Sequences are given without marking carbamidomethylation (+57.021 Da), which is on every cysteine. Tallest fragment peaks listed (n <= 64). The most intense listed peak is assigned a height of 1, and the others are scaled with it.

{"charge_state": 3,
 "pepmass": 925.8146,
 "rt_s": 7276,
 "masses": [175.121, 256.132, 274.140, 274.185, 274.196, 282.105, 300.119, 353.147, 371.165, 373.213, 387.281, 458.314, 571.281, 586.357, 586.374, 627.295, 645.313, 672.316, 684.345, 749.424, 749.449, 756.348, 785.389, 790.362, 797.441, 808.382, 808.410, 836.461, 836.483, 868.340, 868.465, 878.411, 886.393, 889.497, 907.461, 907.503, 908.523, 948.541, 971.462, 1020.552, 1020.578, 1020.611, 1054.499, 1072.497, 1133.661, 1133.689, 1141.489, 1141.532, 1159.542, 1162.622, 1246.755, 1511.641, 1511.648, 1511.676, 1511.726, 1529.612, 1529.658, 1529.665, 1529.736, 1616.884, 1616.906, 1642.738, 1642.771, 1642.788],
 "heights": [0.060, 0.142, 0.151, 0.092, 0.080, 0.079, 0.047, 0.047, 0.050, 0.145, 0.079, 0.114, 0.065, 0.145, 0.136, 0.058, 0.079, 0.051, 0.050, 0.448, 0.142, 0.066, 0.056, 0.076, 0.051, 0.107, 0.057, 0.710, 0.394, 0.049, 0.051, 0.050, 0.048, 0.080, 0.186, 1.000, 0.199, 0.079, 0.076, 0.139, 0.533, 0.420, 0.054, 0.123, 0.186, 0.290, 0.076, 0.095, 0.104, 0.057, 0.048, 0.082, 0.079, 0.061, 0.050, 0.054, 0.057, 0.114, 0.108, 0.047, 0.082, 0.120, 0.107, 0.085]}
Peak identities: 175.121 -> y1, 274.185 -> y2, 458.314 -> y4, 586.374 -> y5, 749.424 -> y6, 836.461 -> y7, 907.503 -> y8, 1020.578 -> y9, 1133.661 -> y10, 1246.755 -> y11, 1616.906 -> y15, 274.140 -> b3, 373.213 -> b4, 645.313 -> b7, 808.382 -> b8, 971.462 -> b9, 1072.497 -> b10, 1159.542 -> b11, 1529.665 -> b15, 1642.771 -> b16, 889.497 -> y8-H2O, 256.132 -> b3-H2O, 790.362 -> b8-H2O, 1054.499 -> b10-H2O, 1141.532 -> b11-H2O, 1511.676 -> b15-H2O, 300.119 -> internal-SPD
Possible sequences: {"SSVVSGQYYTSPDSALLLASYQALVR": "near certain"}
PTMs: none; Elemental formula: C124H195N31O41; Monoisotopic mass: 2774.4127 Da; Mass error: +3.3 ppm; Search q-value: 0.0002; Protein match: Merlin/moesin/ezrin/radixin (D915_005937, A0A4E0RBC1); Residues: 109-134; Taxon: Fasciola hepatica; Precursor neutral mass: 2774.422 Da

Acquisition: organism=Fasciola hepatica. Enzyme used for proteolysis: trypsin.